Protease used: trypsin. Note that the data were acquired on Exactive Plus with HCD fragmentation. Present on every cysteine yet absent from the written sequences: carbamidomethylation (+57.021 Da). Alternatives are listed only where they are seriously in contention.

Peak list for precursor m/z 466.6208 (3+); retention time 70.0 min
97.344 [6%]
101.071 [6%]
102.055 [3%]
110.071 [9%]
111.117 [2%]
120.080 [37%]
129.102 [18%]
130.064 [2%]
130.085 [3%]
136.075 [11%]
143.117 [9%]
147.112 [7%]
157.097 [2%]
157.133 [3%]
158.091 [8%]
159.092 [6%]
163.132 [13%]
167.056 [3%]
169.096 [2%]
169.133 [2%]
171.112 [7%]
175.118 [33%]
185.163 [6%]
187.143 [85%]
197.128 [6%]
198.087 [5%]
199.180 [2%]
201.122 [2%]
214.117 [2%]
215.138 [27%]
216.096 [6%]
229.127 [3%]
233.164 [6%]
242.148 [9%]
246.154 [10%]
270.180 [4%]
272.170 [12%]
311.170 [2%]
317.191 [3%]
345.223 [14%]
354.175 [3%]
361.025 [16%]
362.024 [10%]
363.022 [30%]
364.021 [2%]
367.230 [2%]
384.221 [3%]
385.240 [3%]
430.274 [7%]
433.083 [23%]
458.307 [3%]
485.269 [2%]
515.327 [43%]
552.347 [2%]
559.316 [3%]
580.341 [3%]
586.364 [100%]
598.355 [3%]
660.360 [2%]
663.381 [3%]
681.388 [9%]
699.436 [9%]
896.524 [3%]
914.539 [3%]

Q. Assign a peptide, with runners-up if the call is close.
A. TILGVNTIAGLVAR, probability 0.99

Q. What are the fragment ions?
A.
  175.118 y1
  246.154 y2
  345.223 y3
  458.307 y4
  515.327 y5
  586.364 y6
  914.539 y9
  215.138 b2
  385.240 b4
  598.355 b6
  158.091 y1-NH3
  229.127 y2-NH3
  896.524 y9-H2O
  197.128 b2-H2O
  367.230 b4-H2O
  580.341 b6-H2O
  681.388 b7-H2O
  187.143 a2
  129.102 int(GV-CO)
  143.117 int(LG-CO)
  157.097 int(GV)
  171.112 int(LG)
  198.087 int(NT-H2O)
  214.117 int(VN)
  216.096 int(NT)
  242.148 int(IAG)
  270.180 int(LGV)
  384.221 int(LGVN)

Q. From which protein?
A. Purine hydroxylase beta subunit apoprotein (Moth_1225, Q2RJ50), residues 116 to 129; the same sequence is also encoded elsewhere (other genes: 1).

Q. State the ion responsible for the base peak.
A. The peak at m/z 586.364 belongs to y6, i.e. the last 6 residues (AGLVAR), charge 1+.

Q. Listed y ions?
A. y1, y2, y3, y4, y5, y6 and y9.

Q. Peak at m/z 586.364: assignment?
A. Identity of m/z 586.364: y6 - the last 6 residues (AGLVAR), charge 1+.